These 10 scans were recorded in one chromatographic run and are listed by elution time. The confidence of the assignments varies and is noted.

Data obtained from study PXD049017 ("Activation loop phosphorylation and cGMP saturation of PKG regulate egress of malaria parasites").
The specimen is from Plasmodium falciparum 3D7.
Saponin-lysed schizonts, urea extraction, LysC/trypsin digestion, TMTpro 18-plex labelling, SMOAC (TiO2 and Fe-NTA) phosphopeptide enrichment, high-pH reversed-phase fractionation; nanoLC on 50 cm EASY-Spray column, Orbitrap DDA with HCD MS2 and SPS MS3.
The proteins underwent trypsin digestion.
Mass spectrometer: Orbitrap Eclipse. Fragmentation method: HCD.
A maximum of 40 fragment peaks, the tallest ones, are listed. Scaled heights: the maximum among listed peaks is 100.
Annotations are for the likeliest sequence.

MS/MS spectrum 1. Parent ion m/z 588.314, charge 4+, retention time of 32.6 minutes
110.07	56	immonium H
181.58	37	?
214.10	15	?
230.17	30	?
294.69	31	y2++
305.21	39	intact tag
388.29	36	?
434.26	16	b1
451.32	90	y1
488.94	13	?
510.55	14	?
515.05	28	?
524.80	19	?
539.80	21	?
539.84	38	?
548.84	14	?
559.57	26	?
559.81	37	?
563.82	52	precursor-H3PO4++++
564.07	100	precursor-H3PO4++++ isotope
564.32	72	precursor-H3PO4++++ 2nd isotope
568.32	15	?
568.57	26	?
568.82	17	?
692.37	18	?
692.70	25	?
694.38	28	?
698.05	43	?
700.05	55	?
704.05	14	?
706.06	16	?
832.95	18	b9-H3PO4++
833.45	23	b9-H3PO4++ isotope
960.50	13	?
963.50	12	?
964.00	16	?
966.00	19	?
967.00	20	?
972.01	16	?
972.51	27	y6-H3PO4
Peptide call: [TMTpro]-ERK[TMTpro]EESNS[Phospho]NHK[TMTpro]
Est. probability: 45%
Not ruled out: [TMTpro]-ERK[TMTpro]EES[Phospho]NSNHK[TMTpro] (40%)
The peaks do not settle the modification site.

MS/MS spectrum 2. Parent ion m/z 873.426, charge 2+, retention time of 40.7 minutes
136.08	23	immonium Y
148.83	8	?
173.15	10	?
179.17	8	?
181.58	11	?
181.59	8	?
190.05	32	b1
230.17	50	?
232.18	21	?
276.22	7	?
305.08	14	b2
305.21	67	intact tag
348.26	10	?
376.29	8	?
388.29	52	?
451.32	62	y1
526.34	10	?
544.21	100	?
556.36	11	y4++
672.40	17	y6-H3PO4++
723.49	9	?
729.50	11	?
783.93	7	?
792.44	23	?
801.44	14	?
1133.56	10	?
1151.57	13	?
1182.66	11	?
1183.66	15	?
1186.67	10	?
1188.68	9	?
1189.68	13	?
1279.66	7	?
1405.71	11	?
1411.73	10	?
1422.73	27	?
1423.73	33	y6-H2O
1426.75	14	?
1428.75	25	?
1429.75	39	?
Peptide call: [Acetyl]-M[Oxidation]DYS[Phospho]NNK[TMTpro]K[TMTpro]
Est. probability: 98%
Not ruled out: none close
Molecular formula: C59[13C]14H119N14[15N]4O26PS
Bond coverage: 4 of 7
Stretches of unproven order: Y3-S4, N5-K7

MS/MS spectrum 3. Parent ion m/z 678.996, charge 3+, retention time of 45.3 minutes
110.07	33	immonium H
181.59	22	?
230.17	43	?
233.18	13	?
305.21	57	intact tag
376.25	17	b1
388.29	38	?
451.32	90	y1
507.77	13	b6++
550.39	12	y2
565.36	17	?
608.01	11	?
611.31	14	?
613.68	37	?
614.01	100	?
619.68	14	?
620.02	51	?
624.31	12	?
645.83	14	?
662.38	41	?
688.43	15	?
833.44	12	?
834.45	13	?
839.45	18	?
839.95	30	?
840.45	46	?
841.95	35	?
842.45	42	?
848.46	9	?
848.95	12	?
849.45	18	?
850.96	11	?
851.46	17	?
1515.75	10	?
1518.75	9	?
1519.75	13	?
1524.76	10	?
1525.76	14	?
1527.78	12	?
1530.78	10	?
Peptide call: [TMTpro]-AYMTSRHS[Phospho]S[Phospho]VK[TMTpro]
Est. probability: 40%
Not ruled out: [TMTpro]-AY[Phospho]MTSRHS[Phospho]SVK[TMTpro] (10%); [TMTpro]-AY[Phospho]MTSRHSS[Phospho]VK[TMTpro] (10%); [TMTpro]-AY[Phospho]MTS[Phospho]RHSSVK[TMTpro] (10%); anything else (30%)
The peaks do not settle the modification site.

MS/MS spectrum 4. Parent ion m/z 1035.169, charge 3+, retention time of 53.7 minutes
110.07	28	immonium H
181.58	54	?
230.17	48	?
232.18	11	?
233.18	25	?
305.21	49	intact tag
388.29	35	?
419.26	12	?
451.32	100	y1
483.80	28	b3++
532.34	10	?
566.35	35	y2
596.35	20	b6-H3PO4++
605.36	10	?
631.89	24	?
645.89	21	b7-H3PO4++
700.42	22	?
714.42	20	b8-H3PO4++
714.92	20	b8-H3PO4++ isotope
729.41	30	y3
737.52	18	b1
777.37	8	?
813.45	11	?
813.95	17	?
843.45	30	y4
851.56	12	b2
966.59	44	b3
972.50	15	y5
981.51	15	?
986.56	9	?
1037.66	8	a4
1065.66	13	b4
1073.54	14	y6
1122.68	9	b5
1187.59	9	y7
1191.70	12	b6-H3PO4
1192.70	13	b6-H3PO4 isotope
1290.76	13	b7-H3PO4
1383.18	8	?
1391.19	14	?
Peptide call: [TMTpro]-K[TMTpro]NDVGS[Phospho]VHM[Oxidation]DENTENYDK[TMTpro]
Est. probability: 99%
Not ruled out: none close
Molecular formula: C109[13C]21H207N28[15N]6O48PS
Bond coverage: 12 of 17
Stretches of unproven order: S6-E11

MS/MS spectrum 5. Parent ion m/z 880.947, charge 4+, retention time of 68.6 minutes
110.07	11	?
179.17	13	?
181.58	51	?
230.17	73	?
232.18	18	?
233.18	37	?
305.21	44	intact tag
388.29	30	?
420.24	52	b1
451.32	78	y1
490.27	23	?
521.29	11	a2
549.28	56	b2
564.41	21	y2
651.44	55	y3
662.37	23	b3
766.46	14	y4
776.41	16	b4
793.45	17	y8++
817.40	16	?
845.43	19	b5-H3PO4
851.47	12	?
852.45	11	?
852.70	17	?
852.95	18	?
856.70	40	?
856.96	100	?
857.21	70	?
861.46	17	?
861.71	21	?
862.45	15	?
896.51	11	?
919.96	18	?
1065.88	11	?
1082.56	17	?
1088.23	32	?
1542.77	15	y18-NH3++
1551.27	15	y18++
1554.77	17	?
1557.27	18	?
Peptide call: [TMTpro]-DEINS[Phospho]SNEK[TMTpro]DDEEK[TMTpro]EDSLK[TMTpro]
Est. probability: 70%
Not ruled out: [TMTpro]-DEINSS[Phospho]NEK[TMTpro]DDEEK[TMTpro]EDSLK[TMTpro] (30%)
The peaks do not settle the modification site.

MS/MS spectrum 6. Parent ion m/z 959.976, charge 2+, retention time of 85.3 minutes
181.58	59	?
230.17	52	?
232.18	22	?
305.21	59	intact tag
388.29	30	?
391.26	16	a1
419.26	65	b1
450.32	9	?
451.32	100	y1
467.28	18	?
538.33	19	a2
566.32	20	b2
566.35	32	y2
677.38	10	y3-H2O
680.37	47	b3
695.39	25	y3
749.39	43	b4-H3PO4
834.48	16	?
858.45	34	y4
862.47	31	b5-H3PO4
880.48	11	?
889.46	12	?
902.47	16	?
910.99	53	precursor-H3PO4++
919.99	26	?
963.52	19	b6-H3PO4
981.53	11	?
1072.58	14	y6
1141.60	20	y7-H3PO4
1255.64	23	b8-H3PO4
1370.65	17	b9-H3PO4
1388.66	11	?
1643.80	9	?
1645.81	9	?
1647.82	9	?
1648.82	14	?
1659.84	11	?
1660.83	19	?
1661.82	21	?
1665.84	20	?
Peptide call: [TMTpro]-NFNS[Phospho]LTYEDK[TMTpro]
Est. probability: 75%
Not ruled out: [TMTpro]-NFNSLT[Phospho]YEDK[TMTpro] (20%)
The peaks do not settle the modification site.

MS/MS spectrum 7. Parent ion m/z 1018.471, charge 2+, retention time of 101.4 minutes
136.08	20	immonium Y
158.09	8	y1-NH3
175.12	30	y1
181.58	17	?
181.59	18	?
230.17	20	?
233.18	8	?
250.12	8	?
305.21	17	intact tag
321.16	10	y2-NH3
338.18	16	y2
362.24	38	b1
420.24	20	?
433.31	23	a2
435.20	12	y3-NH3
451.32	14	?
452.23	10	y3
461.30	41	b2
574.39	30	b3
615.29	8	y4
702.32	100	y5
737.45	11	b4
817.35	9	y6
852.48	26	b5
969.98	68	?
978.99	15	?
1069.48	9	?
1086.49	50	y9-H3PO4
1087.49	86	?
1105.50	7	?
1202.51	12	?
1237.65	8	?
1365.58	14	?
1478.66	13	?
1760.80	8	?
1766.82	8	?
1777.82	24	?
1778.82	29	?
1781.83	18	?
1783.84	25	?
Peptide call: [TMTpro]-GVLYDS[Phospho]LSDSYNYR
Est. probability: 65%
Not ruled out: [TMTpro]-GVLYDSLS[Phospho]DSYNYR (35%)
The peaks do not settle the modification site.

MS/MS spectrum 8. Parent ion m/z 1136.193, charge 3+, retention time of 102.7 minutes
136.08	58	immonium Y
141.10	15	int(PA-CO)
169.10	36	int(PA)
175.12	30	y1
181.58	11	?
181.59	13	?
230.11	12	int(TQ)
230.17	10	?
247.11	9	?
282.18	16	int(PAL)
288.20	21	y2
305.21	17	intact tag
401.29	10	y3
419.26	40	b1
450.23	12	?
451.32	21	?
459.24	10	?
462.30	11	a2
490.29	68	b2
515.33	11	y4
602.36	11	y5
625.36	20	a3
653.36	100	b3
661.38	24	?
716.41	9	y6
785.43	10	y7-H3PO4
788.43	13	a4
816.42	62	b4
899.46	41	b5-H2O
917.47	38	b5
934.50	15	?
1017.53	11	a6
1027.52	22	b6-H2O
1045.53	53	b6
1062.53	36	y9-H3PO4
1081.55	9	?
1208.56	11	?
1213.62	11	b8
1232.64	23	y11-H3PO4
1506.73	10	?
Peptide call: [TMTpro]-NAYYTQPALC[Carbamidomethyl]TDTGSEGIYNS[Phospho]NSNIIR
Est. probability: 98%
Not ruled out: none close
Molecular formula: C136[13C]7H222N37[15N]2O53PS
Bond coverage: 13 of 26
Stretches of unproven order: P7-A8, L9-S21

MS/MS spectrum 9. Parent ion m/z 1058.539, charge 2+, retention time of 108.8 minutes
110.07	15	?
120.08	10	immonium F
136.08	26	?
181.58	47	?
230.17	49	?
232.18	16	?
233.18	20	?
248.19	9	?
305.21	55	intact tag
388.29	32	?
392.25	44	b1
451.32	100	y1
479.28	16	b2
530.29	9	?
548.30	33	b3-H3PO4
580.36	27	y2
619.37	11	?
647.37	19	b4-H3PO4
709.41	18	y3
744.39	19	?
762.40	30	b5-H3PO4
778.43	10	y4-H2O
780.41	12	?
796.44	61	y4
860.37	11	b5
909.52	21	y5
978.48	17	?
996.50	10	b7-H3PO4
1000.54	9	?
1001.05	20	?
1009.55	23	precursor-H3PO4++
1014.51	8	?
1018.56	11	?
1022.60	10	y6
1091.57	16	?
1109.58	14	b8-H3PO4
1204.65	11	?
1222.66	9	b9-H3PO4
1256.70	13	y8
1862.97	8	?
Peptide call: [TMTpro]-SSS[Phospho]VDFSLISEEK[TMTpro]
Est. probability: 98%
Not ruled out: none close
Molecular formula: C77[13C]14H149N16[15N]4O34P
Bond coverage: 9 of 12
Stretches of unproven order: S3-D5, F6-S7

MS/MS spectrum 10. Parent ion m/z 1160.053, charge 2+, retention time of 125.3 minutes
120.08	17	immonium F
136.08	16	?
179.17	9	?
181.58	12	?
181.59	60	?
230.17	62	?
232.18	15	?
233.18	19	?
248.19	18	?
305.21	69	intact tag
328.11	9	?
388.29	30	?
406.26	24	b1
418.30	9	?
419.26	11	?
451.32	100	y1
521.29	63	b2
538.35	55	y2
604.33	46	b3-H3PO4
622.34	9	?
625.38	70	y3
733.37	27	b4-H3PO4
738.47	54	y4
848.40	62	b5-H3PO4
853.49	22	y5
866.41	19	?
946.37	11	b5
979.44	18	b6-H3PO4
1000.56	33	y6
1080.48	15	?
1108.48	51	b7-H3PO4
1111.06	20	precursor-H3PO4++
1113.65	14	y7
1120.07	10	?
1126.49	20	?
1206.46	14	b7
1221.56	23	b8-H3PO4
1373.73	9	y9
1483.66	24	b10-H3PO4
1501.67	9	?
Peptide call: [TMTpro]-TDT[Phospho]EDMEIFDISSK[TMTpro]
Est. probability: 99%
Not ruled out: none close
Molecular formula: C84[13C]14H158N17[15N]4O38PS
Bond coverage: 10 of 13
Stretches of unproven order: T3-D5, M6-E7